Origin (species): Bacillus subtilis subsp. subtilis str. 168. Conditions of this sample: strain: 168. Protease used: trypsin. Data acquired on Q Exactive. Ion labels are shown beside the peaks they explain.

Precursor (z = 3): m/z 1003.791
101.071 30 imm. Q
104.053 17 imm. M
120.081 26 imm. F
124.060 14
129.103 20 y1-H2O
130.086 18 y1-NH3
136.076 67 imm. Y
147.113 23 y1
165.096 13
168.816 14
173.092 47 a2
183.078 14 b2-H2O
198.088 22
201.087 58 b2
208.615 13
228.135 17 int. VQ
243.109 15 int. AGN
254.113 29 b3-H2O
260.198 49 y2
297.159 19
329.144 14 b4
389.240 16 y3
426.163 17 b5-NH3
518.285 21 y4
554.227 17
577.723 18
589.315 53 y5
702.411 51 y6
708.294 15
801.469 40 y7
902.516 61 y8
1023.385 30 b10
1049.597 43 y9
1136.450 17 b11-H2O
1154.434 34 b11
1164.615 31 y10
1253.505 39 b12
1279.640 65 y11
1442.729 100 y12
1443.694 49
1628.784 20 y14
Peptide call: EAAGNETAEQMVQSVYDDFTVIAEELK, carrying a sodium ion in place of a proton (+21.982 Da) at an undetermined site [90%]
Organism: Bacillus subtilis | Precursor neutral mass: 3008.351 Da